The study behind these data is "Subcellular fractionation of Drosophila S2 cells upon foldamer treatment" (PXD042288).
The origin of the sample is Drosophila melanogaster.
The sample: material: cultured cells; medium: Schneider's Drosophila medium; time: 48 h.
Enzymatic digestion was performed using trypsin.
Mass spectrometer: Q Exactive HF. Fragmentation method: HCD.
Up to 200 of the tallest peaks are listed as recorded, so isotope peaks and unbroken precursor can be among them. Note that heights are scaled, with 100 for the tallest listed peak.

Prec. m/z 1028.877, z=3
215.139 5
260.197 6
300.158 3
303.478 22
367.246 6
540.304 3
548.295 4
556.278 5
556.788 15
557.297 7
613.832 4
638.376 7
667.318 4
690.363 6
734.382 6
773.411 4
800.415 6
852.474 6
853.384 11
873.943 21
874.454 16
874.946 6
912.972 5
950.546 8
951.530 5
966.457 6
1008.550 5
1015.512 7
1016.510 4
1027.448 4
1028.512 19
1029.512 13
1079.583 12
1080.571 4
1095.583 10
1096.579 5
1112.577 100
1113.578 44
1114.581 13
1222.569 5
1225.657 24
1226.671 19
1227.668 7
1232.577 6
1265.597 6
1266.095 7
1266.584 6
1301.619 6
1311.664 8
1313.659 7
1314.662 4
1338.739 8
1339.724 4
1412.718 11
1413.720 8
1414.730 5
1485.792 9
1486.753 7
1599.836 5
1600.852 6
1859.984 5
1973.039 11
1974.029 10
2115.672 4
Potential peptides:
1. RPIPQTASVEFSTANFLLPGGQQAQADLK: 90%
Modified residues: none
Chemical formula: C137H218N38O43
Intensity explained: 62%
Cleavages seen: 13 of 28
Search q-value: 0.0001
Interpreted peaks: y11 = 1112.577 | y11 isotope = 1113.578 | y12 = 1225.657 | b16²⁺ = 873.943 | y12 isotope = 1226.671 | y11²⁺ = 556.788 | y11 2nd isotope = 1114.581 | b10 = 1079.583 | b18 = 1973.039 | b18 isotope = 1974.029 | b14 = 1485.792 | b9 = 950.546 | b25-NH3²⁺ = 1311.664 | y13 = 1338.739 | y10 = 1015.512 | y12 2nd isotope = 1227.668 | y5-NH3 = 557.297 | b12 = 1313.659 | b15 isotope = 1600.852 | b15²⁺ = 800.415 | b14-H2O²⁺ = 734.382 | y2 = 260.197 | b3 = 367.246 | b17 = 1859.984 | b15 = 1599.836 | b11²⁺ = 613.832 | y10 isotope = 1016.510 | b12 isotope = 1314.662 | y7 = 773.411 | b10²⁺ = 540.304 | int(ADL) = 300.158